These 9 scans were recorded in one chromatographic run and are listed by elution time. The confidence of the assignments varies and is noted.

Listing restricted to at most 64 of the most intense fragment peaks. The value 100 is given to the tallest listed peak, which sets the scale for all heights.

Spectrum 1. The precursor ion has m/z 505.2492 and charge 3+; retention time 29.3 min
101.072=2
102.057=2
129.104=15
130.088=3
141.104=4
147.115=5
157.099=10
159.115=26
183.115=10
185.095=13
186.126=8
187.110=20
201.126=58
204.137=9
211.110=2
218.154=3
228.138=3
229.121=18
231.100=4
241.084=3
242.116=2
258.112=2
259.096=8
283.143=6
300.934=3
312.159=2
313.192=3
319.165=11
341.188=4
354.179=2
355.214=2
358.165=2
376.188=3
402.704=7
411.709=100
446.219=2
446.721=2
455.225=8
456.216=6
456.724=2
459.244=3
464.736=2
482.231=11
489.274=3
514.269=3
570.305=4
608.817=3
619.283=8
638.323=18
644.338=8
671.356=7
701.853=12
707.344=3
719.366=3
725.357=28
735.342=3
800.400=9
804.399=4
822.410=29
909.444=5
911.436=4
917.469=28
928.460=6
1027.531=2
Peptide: DLEEVQETNTHAK [99%]
Stretches of unproven order: D1-L2, N9-T10
What each peak is:
101.072=2 <Imm-Q>
102.057=2 <Imm-E>
129.104=15 <y(1)-H2O>
130.088=3 <y(1)-NH3>
141.104=4 <n/a>
147.115=5 <y(1)>
157.099=10 <n/a>
159.115=26 <n/a>
183.115=10 <n/a>
185.095=13 <n/a>
186.126=8 <n/a>
187.110=20 <n/a>
201.126=58 <a(2)>
204.137=9 <n/a>
211.110=2 <b(2)-H2O>
218.154=3 <y(2)>
228.138=3 <n/a>
229.121=18 <b(2)>
231.100=4 <n/a>
241.084=3 <n/a>
242.116=2 <n/a>
258.112=2 <n/a>
259.096=8 <n/a>
283.143=6 <n/a>
300.934=3 <n/a>
312.159=2 <n/a>
313.192=3 <n/a>
319.165=11 <n/a>
341.188=4 <n/a>
354.179=2 <n/a>
355.214=2 <y(3)>
358.165=2 <b(3)>
376.188=3 <n/a>
402.704=7 <n/a>
411.709=100 <n/a>
446.219=2 <n/a>
446.721=2 <n/a>
455.225=8 <n/a>
456.216=6 <y(8)-NH3^2>
456.724=2 <n/a>
459.244=3 <n/a>
464.736=2 <y(8)^2>
482.231=11 <n/a>
489.274=3 <n/a>
514.269=3 <y(9)^2>
570.305=4 <y(5)>
608.817=3 <n/a>
619.283=8 <n/a>
638.323=18 <n/a>
644.338=8 <n/a>
671.356=7 <y(6)>
701.853=12 <n/a>
707.344=3 <n/a>
719.366=3 <n/a>
725.357=28 <n/a>
735.342=3 <n/a>
800.400=9 <y(7)>
804.399=4 <n/a>
822.410=29 <n/a>
909.444=5 <n/a>
911.436=4 <y(8)-NH3>
917.469=28 <n/a>
928.460=6 <y(8)>
1027.531=2 <y(9)>
Probable second peptide in the scan: LDANGKPTTELNDK/3 at m/z 505.93, with y(3) 376.188, y(4) 489.274, y(6) 719.366, y(8) 917.469

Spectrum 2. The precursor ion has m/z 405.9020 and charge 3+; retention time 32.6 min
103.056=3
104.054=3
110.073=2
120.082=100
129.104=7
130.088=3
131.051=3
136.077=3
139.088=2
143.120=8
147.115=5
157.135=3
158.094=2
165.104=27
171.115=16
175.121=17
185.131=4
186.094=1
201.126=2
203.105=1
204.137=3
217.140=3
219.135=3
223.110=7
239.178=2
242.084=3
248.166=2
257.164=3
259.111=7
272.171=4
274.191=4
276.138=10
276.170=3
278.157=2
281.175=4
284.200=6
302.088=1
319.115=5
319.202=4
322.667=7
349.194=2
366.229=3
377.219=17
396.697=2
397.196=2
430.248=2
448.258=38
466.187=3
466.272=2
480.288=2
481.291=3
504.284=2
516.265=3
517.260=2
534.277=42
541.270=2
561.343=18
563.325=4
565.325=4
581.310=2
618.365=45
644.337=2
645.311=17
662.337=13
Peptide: QATKEPLVAMK [90%]
Protein match: Extracellular solute-binding protein (C122C_0553, A0A9Q3XTF9); Species: Leuconostoc gasicomitatum; Stretches of unproven order: Q1-P6
What each peak is:
103.056=3 <n/a>
104.054=3 <Imm-M>
110.073=2 <n/a>
120.082=100 <n/a>
129.104=7 <y(1)-H2O>
130.088=3 <y(1)-NH3>
131.051=3 <n/a>
136.077=3 <n/a>
139.088=2 <n/a>
143.120=8 <n/a>
147.115=5 <y(1)>
157.135=3 <n/a>
158.094=2 <n/a>
165.104=27 <n/a>
171.115=16 <n/a>
175.121=17 <n/a>
185.131=4 <n/a>
186.094=1 <n/a>
201.126=2 <n/a>
203.105=1 <n/a>
204.137=3 <n/a>
217.140=3 <n/a>
219.135=3 <n/a>
223.110=7 <n/a>
239.178=2 <n/a>
242.084=3 <n/a>
248.166=2 <n/a>
257.164=3 <n/a>
259.111=7 <n/a>
272.171=4 <n/a>
274.191=4 <n/a>
276.138=10 <n/a>
276.170=3 <n/a>
278.157=2 <y(2)>
281.175=4 <y(5)^2>
284.200=6 <n/a>
302.088=1 <n/a>
319.115=5 <n/a>
319.202=4 <n/a>
322.667=7 <n/a>
349.194=2 <y(3)>
366.229=3 <n/a>
377.219=17 <n/a>
396.697=2 <n/a>
397.196=2 <n/a>
430.248=2 <y(4)-H2O>
448.258=38 <y(4)>
466.187=3 <n/a>
466.272=2 <n/a>
480.288=2 <n/a>
481.291=3 <n/a>
504.284=2 <n/a>
516.265=3 <n/a>
517.260=2 <n/a>
534.277=42 <n/a>
541.270=2 <b(5)-NH3>
561.343=18 <y(5)>
563.325=4 <n/a>
565.325=4 <n/a>
581.310=2 <n/a>
618.365=45 <n/a>
644.337=2 <n/a>
645.311=17 <n/a>
662.337=13 <n/a>

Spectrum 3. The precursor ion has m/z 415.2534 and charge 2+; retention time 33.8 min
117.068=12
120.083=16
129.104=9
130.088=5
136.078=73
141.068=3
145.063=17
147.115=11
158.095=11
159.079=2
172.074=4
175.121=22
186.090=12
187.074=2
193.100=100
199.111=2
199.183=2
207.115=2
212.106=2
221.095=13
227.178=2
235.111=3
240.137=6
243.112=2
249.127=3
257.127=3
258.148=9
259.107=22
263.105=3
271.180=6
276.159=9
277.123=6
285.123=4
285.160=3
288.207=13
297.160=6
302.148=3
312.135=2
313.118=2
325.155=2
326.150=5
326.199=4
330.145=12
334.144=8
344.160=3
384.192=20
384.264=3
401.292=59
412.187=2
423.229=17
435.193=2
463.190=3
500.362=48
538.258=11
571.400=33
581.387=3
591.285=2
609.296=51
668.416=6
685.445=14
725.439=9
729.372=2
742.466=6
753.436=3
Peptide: SGNAVILR [99%]
Stretches of unproven order: none
What each peak is:
117.068=12 <a(2)>
120.083=16 <n/a>
129.104=9 <n/a>
130.088=5 <n/a>
136.078=73 <n/a>
141.068=3 <n/a>
145.063=17 <b(2)>
147.115=11 <n/a>
158.095=11 <y(1)-NH3>
159.079=2 <n/a>
172.074=4 <n/a>
175.121=22 <y(1)>
186.090=12 <n/a>
187.074=2 <n/a>
193.100=100 <n/a>
199.111=2 <n/a>
199.183=2 <n/a>
207.115=2 <n/a>
212.106=2 <n/a>
221.095=13 <n/a>
227.178=2 <n/a>
235.111=3 <n/a>
240.137=6 <n/a>
243.112=2 <internal GNA>
249.127=3 <n/a>
257.127=3 <n/a>
258.148=9 <n/a>
259.107=22 <b(3)>
263.105=3 <n/a>
271.180=6 <y(2)-NH3>
276.159=9 <n/a>
277.123=6 <n/a>
285.123=4 <n/a>
285.160=3 <internal NAV>
288.207=13 <y(2)>
297.160=6 <n/a>
302.148=3 <a(4)>
312.135=2 <b(4)-H2O>
313.118=2 <b(4)-NH3>
325.155=2 <n/a>
326.150=5 <n/a>
326.199=4 <n/a>
330.145=12 <b(4)>
334.144=8 <n/a>
344.160=3 <n/a>
384.192=20 <n/a>
384.264=3 <y(3)-NH3>
401.292=59 <y(3)>
412.187=2 <b(5)-NH3>
423.229=17 <n/a>
435.193=2 <n/a>
463.190=3 <n/a>
500.362=48 <y(4)>
538.258=11 <n/a>
571.400=33 <y(5)>
581.387=3 <n/a>
591.285=2 <n/a>
609.296=51 <n/a>
668.416=6 <y(6)-NH3>
685.445=14 <y(6)>
725.439=9 <y(7)-NH3>
729.372=2 <n/a>
742.466=6 <y(7)>
753.436=3 <n/a>

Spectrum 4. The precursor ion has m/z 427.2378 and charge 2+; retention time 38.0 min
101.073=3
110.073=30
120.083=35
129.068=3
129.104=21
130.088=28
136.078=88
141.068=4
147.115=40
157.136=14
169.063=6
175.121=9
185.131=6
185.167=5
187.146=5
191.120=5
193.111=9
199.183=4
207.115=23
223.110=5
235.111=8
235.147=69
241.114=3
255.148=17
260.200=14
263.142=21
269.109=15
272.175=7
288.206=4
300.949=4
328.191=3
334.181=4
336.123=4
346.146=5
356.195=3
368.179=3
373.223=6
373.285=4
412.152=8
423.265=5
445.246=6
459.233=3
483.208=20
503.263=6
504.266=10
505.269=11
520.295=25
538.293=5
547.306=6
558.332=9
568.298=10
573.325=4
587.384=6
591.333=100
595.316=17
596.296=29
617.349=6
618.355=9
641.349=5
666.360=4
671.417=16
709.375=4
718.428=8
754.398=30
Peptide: VYAFTPR [99%]
Stretches of unproven order: none
What each peak is:
101.073=3 <n/a>
110.073=30 <n/a>
120.083=35 <Imm-F>
129.068=3 <n/a>
129.104=21 <n/a>
130.088=28 <n/a>
136.078=88 <Imm-Y>
141.068=4 <n/a>
147.115=40 <n/a>
157.136=14 <n/a>
169.063=6 <n/a>
175.121=9 <y(1)>
185.131=6 <n/a>
185.167=5 <n/a>
187.146=5 <n/a>
191.120=5 <n/a>
193.111=9 <n/a>
199.183=4 <n/a>
207.115=23 <internal YA-CO>
223.110=5 <n/a>
235.111=8 <internal YA>
235.147=69 <a(2)>
241.114=3 <n/a>
255.148=17 <y(2)-NH3>
260.200=14 <n/a>
263.142=21 <b(2)>
269.109=15 <n/a>
272.175=7 <y(2)>
288.206=4 <n/a>
300.949=4 <n/a>
328.191=3 <n/a>
334.181=4 <b(3)>
336.123=4 <n/a>
346.146=5 <n/a>
356.195=3 <y(3)-NH3>
368.179=3 <n/a>
373.223=6 <y(3)>
373.285=4 <n/a>
412.152=8 <n/a>
423.265=5 <n/a>
445.246=6 <n/a>
459.233=3 <n/a>
483.208=20 <n/a>
503.263=6 <y(4)-NH3>
504.266=10 <n/a>
505.269=11 <n/a>
520.295=25 <y(4)>
538.293=5 <n/a>
547.306=6 <n/a>
558.332=9 <n/a>
568.298=10 <n/a>
573.325=4 <y(5)-H2O>
587.384=6 <n/a>
591.333=100 <y(5)>
595.316=17 <n/a>
596.296=29 <n/a>
617.349=6 <n/a>
618.355=9 <n/a>
641.349=5 <n/a>
666.360=4 <n/a>
671.417=16 <n/a>
709.375=4 <n/a>
718.428=8 <n/a>
754.398=30 <y(6)>

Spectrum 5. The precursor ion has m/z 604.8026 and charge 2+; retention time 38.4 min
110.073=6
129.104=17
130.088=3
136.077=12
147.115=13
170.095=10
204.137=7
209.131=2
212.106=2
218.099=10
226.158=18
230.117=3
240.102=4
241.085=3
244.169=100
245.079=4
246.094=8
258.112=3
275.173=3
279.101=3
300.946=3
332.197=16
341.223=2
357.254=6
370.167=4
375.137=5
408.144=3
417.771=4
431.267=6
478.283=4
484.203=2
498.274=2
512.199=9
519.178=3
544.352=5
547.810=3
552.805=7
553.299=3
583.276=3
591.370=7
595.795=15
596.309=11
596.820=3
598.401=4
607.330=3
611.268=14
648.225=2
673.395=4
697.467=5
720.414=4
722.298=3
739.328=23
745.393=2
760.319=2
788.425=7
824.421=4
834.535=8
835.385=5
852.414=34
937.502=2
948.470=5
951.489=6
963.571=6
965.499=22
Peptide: QEYDELVGAGK [99%]
Stretches of unproven order: Q1-E2
What each peak is:
110.073=6 <n/a>
129.104=17 <y(1)-H2O>
130.088=3 <y(1)-NH3>
136.077=12 <Imm-Y>
147.115=13 <y(1)>
170.095=10 <n/a>
204.137=7 <y(2)>
209.131=2 <n/a>
212.106=2 <n/a>
218.099=10 <n/a>
226.158=18 <n/a>
230.117=3 <a(2)>
240.102=4 <b(2)-H2O>
241.085=3 <b(2)-NH3>
244.169=100 <n/a>
245.079=4 <n/a>
246.094=8 <n/a>
258.112=3 <b(2)>
275.173=3 <y(3)>
279.101=3 <n/a>
300.946=3 <n/a>
332.197=16 <y(4)>
341.223=2 <internal LVGA>
357.254=6 <n/a>
370.167=4 <n/a>
375.137=5 <n/a>
408.144=3 <internal EYD>
417.771=4 <n/a>
431.267=6 <y(5)>
478.283=4 <n/a>
484.203=2 <n/a>
498.274=2 <n/a>
512.199=9 <n/a>
519.178=3 <b(4)-NH3>
544.352=5 <y(6)>
547.810=3 <n/a>
552.805=7 <n/a>
553.299=3 <n/a>
583.276=3 <n/a>
591.370=7 <n/a>
595.795=15 <precursor-H2O^2>
596.309=11 <n/a>
596.820=3 <n/a>
598.401=4 <n/a>
607.330=3 <n/a>
611.268=14 <n/a>
648.225=2 <b(5)-NH3>
673.395=4 <y(7)>
697.467=5 <n/a>
720.414=4 <n/a>
722.298=3 <n/a>
739.328=23 <n/a>
745.393=2 <n/a>
760.319=2 <b(6)-H2O>
788.425=7 <y(8)>
824.421=4 <n/a>
834.535=8 <n/a>
835.385=5 <n/a>
852.414=34 <n/a>
937.502=2 <n/a>
948.470=5 <n/a>
951.489=6 <y(9)>
963.571=6 <n/a>
965.499=22 <n/a>
Probable second peptide in the scan: NMEHVQIIPK/2 at m/z 604.83, with y(2) 244.169, b(2) 246.094, y(3) 357.254, b(3) 375.137, b(4) 512.199, y(5) 598.401, b(5) 611.268, y(6) 697.467, b(6) 739.328, y(7) 834.535, b(7) 852.414, y(8) 963.571, b(8) 965.499

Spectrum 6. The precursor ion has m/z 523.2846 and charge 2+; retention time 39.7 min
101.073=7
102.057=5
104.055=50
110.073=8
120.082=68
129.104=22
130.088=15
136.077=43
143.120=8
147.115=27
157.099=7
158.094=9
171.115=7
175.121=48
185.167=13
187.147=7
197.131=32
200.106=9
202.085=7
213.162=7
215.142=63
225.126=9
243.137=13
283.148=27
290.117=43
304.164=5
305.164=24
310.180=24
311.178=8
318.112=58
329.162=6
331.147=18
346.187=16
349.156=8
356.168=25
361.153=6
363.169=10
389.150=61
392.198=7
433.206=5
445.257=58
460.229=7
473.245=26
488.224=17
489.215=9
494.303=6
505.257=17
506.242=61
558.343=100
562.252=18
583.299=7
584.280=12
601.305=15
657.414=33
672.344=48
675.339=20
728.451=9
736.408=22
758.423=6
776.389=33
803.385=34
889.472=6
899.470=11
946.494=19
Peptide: VGLTIEEER [90%]
Stretches of unproven order: none
What each peak is:
101.073=7 <n/a>
102.057=5 <Imm-E>
104.055=50 <n/a>
110.073=8 <n/a>
120.082=68 <n/a>
129.104=22 <a(2)>
130.088=15 <n/a>
136.077=43 <n/a>
143.120=8 <n/a>
147.115=27 <n/a>
157.099=7 <b(2)>
158.094=9 <y(1)-NH3>
171.115=7 <n/a>
175.121=48 <y(1)>
185.167=13 <n/a>
187.147=7 <n/a>
197.131=32 <n/a>
200.106=9 <n/a>
202.085=7 <n/a>
213.162=7 <n/a>
215.142=63 <n/a>
225.126=9 <n/a>
243.137=13 <n/a>
283.148=27 <n/a>
290.117=43 <n/a>
304.164=5 <y(2)>
305.164=24 <n/a>
310.180=24 <n/a>
311.178=8 <n/a>
318.112=58 <n/a>
329.162=6 <n/a>
331.147=18 <n/a>
346.187=16 <n/a>
349.156=8 <n/a>
356.168=25 <n/a>
361.153=6 <n/a>
363.169=10 <n/a>
389.150=61 <n/a>
392.198=7 <n/a>
433.206=5 <y(3)>
445.257=58 <n/a>
460.229=7 <n/a>
473.245=26 <n/a>
488.224=17 <n/a>
489.215=9 <n/a>
494.303=6 <n/a>
505.257=17 <n/a>
506.242=61 <n/a>
558.343=100 <n/a>
562.252=18 <y(4)>
583.299=7 <n/a>
584.280=12 <n/a>
601.305=15 <n/a>
657.414=33 <n/a>
672.344=48 <n/a>
675.339=20 <y(5)>
728.451=9 <n/a>
736.408=22 <n/a>
758.423=6 <n/a>
776.389=33 <y(6)>
803.385=34 <n/a>
889.472=6 <y(7)>
899.470=11 <n/a>
946.494=19 <y(8)>
Probable second peptide in the scan: ELMAQYYK/2 at m/z 523.26, with y(1) 147.115, b(2) 243.137, y(2) 310.180, y(3) 473.245, y(4) 601.305, y(5) 672.344, y(6) 803.385

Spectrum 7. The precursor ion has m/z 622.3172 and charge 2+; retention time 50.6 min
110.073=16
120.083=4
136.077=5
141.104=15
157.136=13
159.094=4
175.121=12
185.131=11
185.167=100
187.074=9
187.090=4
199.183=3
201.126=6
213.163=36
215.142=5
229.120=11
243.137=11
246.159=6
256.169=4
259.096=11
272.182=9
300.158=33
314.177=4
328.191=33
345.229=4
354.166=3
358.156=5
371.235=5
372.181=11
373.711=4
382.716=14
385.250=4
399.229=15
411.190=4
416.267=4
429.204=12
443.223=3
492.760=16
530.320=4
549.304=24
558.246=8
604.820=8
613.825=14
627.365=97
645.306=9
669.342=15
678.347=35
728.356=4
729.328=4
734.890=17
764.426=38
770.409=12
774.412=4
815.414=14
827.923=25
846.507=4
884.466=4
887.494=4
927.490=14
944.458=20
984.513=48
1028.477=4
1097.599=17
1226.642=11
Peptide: LWEGLGYYSR [90%]
Stretches of unproven order: L1-W2, G4-L5, G6-S9
What each peak is:
110.073=16 <n/a>
120.083=4 <n/a>
136.077=5 <Imm-Y>
141.104=15 <n/a>
157.136=13 <n/a>
159.094=4 <Imm-W>
175.121=12 <y(1)>
185.131=11 <n/a>
185.167=100 <n/a>
187.074=9 <n/a>
187.090=4 <n/a>
199.183=3 <n/a>
201.126=6 <n/a>
213.163=36 <n/a>
215.142=5 <n/a>
229.120=11 <n/a>
243.137=11 <n/a>
246.159=6 <n/a>
256.169=4 <n/a>
259.096=11 <n/a>
272.182=9 <n/a>
300.158=33 <n/a>
314.177=4 <n/a>
328.191=33 <n/a>
345.229=4 <n/a>
354.166=3 <n/a>
358.156=5 <n/a>
371.235=5 <n/a>
372.181=11 <n/a>
373.711=4 <n/a>
382.716=14 <n/a>
385.250=4 <n/a>
399.229=15 <n/a>
411.190=4 <n/a>
416.267=4 <n/a>
429.204=12 <n/a>
443.223=3 <n/a>
492.760=16 <n/a>
530.320=4 <n/a>
549.304=24 <n/a>
558.246=8 <n/a>
604.820=8 <n/a>
613.825=14 <n/a>
627.365=97 <n/a>
645.306=9 <y(5)>
669.342=15 <n/a>
678.347=35 <n/a>
728.356=4 <n/a>
729.328=4 <n/a>
734.890=17 <n/a>
764.426=38 <n/a>
770.409=12 <n/a>
774.412=4 <n/a>
815.414=14 <y(7)>
827.923=25 <n/a>
846.507=4 <n/a>
884.466=4 <n/a>
887.494=4 <n/a>
927.490=14 <n/a>
944.458=20 <y(8)>
984.513=48 <n/a>
1028.477=4 <n/a>
1097.599=17 <n/a>
1226.642=11 <n/a>

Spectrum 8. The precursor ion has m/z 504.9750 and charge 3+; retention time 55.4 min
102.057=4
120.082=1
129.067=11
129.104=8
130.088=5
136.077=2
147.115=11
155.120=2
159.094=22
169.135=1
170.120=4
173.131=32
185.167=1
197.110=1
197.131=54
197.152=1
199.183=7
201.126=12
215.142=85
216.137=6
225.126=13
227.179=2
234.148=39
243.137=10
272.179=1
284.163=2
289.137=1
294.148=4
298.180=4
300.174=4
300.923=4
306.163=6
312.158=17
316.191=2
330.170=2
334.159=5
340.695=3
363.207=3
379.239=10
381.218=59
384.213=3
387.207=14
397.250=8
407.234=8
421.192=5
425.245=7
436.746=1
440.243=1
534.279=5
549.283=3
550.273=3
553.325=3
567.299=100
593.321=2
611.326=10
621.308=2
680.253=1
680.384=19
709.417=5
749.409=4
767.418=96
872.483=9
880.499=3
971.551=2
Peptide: LLTTLVYGVIQHR [90%]
Stretches of unproven order: T3-L5, G8-V9, Q11-R13
What each peak is:
102.057=4 <n/a>
120.082=1 <n/a>
129.067=11 <n/a>
129.104=8 <n/a>
130.088=5 <n/a>
136.077=2 <Imm-Y>
147.115=11 <n/a>
155.120=2 <n/a>
159.094=22 <n/a>
169.135=1 <n/a>
170.120=4 <n/a>
173.131=32 <n/a>
185.167=1 <n/a>
197.110=1 <n/a>
197.131=54 <n/a>
197.152=1 <n/a>
199.183=7 <a(2)>
201.126=12 <n/a>
215.142=85 <n/a>
216.137=6 <n/a>
225.126=13 <n/a>
227.179=2 <b(2)>
234.148=39 <n/a>
243.137=10 <n/a>
272.179=1 <n/a>
284.163=2 <n/a>
289.137=1 <n/a>
294.148=4 <n/a>
298.180=4 <n/a>
300.174=4 <n/a>
300.923=4 <n/a>
306.163=6 <n/a>
312.158=17 <n/a>
316.191=2 <n/a>
330.170=2 <n/a>
334.159=5 <n/a>
340.695=3 <n/a>
363.207=3 <n/a>
379.239=10 <n/a>
381.218=59 <n/a>
384.213=3 <n/a>
387.207=14 <n/a>
397.250=8 <n/a>
407.234=8 <n/a>
421.192=5 <n/a>
425.245=7 <n/a>
436.746=1 <y(7)^2>
440.243=1 <y(3)>
534.279=5 <n/a>
549.283=3 <n/a>
550.273=3 <n/a>
553.325=3 <y(4)>
567.299=100 <n/a>
593.321=2 <n/a>
611.326=10 <n/a>
621.308=2 <n/a>
680.253=1 <n/a>
680.384=19 <n/a>
709.417=5 <y(6)>
749.409=4 <n/a>
767.418=96 <n/a>
872.483=9 <y(7)>
880.499=3 <n/a>
971.551=2 <y(8)>
Probable second peptide in the scan: EISLWFSK/2 at m/z 505.28, with y(1) 147.115, y(2) 234.148, b(2) 243.137, b(3) 330.170, y(3) 381.218, y(4) 567.299, y(5) 680.384, y(6) 767.418, y(7) 880.499

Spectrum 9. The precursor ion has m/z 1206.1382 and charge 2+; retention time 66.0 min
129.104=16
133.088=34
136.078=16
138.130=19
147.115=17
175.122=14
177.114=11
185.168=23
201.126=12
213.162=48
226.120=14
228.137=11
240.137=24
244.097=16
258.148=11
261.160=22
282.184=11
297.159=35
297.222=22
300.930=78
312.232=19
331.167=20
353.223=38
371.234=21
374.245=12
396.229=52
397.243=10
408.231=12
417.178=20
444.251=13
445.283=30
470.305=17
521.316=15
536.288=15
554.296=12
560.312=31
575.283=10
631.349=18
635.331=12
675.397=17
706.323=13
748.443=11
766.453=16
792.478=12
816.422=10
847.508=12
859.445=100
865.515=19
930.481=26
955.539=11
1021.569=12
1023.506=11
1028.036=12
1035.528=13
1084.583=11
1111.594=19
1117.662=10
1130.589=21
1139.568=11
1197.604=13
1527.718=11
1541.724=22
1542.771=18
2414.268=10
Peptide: not identified

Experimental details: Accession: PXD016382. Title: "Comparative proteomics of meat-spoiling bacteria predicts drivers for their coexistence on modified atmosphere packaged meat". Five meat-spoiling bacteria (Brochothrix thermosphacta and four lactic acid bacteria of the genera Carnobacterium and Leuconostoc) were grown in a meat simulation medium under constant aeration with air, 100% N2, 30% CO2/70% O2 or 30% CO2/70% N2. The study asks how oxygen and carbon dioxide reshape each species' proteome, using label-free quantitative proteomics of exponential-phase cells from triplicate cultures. Conditions of this sample: material: bacterial cells; medium: meat simulation medium; time: exponential growth phase. Cleavage enzyme: trypsin. Data were collected with HCD fragmentation on Q Exactive HF-X.